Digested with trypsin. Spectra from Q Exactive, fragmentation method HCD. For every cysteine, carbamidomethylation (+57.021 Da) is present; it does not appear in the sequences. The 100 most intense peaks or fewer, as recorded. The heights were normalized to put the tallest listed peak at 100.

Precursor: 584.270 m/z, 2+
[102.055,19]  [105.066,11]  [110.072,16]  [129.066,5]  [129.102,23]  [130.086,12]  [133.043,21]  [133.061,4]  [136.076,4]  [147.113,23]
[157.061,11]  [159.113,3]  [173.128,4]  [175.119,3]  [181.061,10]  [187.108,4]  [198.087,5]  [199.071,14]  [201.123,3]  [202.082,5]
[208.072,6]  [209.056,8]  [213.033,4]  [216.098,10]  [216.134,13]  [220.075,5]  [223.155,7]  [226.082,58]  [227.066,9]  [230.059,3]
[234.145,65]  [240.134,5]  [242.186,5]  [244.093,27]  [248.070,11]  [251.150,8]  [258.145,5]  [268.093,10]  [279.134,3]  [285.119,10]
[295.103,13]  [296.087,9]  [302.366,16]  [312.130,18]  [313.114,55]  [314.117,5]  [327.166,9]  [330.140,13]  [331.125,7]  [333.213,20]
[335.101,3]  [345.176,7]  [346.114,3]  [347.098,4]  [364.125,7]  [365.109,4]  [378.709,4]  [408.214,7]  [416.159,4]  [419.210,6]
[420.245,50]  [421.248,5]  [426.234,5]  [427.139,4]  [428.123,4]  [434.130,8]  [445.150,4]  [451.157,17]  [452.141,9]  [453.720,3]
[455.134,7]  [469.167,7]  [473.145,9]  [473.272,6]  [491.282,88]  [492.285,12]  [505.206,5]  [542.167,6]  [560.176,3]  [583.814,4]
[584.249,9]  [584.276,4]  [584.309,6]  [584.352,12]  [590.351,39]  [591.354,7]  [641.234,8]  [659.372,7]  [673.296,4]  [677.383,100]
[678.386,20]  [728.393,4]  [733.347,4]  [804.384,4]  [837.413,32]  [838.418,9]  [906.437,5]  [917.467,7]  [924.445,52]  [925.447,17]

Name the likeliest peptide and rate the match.
ENSCSVASVSK - 99%

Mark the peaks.
* 102.06 = a1
* 129.10 = y1-H2O
* 130.09 = y1-NH3
* 133.04 = imm C(cam)
* 147.11 = y1
* 159.11 = SV-CO internal
* 187.11 = SV internal
* 202.08 = NS internal
* 216.10 = a2
* 216.13 = y2-H2O
* 220.08 = SC-CO internal
* 226.08 = b2-H2O
* 227.07 = b2-NH3
* 230.06 = SC-H2O internal
* 234.15 = y2
* 240.13 = SVA-H2O internal
* 244.09 = b2
* 248.07 = SC internal
* 258.15 = SVA internal
* 313.11 = b3-H2O
* 314.12 = b3-H2O M+1
* 331.13 = b3
* 333.21 = y3
* 335.10 = SCS internal
* 345.18 = SVAS internal
* 419.21 = y8²⁺
* 420.25 = y4
* 421.25 = y4 M+1
* 453.72 = y9-H2O²⁺
* 473.15 = b4-H2O
* 473.27 = y5-H2O
* 491.28 = y5
* 492.29 = y5 M+1
* 560.18 = b5-H2O
* 590.35 = y6
* 591.35 = y6 M+1
* 659.37 = y7-H2O
* 677.38 = y7
* 678.39 = y7 M+1
* 837.41 = y8
* 838.42 = y8 M+1
* 906.44 = y9-H2O
* 924.45 = y9
* 925.45 = y9 M+1

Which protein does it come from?
VipA (vipA, Q5ZYI2), residues 246 to 256.